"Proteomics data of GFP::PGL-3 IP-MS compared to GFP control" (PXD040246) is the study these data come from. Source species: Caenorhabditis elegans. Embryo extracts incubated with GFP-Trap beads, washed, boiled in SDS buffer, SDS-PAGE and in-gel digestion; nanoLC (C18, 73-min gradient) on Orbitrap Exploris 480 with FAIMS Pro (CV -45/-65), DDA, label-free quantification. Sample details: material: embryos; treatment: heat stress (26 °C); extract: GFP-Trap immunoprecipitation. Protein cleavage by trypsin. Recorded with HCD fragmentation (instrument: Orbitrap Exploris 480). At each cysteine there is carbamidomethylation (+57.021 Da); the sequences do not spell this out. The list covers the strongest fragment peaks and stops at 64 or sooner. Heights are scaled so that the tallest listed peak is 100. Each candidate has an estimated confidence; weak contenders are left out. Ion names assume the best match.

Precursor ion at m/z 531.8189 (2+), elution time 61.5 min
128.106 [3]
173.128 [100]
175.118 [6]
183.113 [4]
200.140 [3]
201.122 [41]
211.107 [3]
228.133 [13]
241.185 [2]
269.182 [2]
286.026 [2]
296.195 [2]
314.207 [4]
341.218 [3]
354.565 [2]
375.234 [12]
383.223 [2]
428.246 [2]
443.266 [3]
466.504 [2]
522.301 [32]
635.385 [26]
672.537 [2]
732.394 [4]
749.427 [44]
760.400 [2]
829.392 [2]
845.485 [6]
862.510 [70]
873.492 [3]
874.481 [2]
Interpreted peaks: 173.13 is a(2) | 862.51 is y(7) | 749.43 is y(6) | 201.12 is b(2) | 522.30 is y(4) | 635.39 is y(5) | 228.13 is int. LN | 375.23 is y(3) | 845.49 is y(7)-NH3 | 175.12 is y(1) | 732.39 is y(6)-NH3 | 314.21 is b(3) | 183.11 is b(2)-H2O | 200.14 is int. LN-CO | 341.22 is int. ILN | 296.20 is b(3)-H2O | 428.25 is b(4)
Peptide candidates: {"SILNLFSLR": "99%"}
Precursor error: -0.1 ppm
Matched intensity: 92%
Bonds covered: 6 of 8
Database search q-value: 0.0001
Neutral mass: 1061.623 Da